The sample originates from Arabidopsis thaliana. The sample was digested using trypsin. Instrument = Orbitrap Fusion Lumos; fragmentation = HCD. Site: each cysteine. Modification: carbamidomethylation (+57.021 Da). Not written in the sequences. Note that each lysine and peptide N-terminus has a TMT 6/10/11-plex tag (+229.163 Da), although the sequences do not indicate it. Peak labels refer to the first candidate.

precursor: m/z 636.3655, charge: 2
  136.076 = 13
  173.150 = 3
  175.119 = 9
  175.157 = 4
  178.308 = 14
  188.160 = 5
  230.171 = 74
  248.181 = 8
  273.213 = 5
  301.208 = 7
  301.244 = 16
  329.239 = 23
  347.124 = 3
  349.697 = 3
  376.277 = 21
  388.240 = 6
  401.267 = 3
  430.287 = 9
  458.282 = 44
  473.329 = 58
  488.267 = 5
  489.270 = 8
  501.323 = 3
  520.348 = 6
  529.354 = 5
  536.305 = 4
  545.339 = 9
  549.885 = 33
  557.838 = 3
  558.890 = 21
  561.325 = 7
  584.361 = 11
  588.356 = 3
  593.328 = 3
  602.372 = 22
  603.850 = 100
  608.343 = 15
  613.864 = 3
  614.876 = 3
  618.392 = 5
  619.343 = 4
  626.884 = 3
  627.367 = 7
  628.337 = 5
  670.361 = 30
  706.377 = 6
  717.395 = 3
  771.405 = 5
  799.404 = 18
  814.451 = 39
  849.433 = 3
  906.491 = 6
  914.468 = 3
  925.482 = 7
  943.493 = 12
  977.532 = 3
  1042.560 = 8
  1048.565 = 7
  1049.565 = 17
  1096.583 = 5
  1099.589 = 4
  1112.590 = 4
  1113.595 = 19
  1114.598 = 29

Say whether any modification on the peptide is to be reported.
None.

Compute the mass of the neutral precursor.
M = (m/z − 1.00728) × 2 = 1270.716 Da.

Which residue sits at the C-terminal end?
Lysine, written K.

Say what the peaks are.
y1 +K at 376.277, y2 +P at 473.329, y3 +E at 602.372, y4 +D at 717.395, y5 +P at 814.451, y6 +E at 943.493, b1 +V at 329.239, b2 +E at 458.282, b4 +PD at 670.361, b5 +E at 799.404, y3-18 at 584.361, y6-18 at 925.482, a1 at 301.244, a2 at 430.287, a5 at 771.405, parent-18(2+) at 627.367, tag ion at 230.171

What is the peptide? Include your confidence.
VEPDEPK (prob. 99%)

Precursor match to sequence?
Theoretical m/z 636.3660; mass error -0.8 ppm.

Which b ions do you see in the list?
b1, b2, b4 and b5.

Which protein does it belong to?
Translocase of chloroplast 159, chloroplastic (TOC159, O81283), residues 540 to 546 (not unique: other genes encoding it, 8).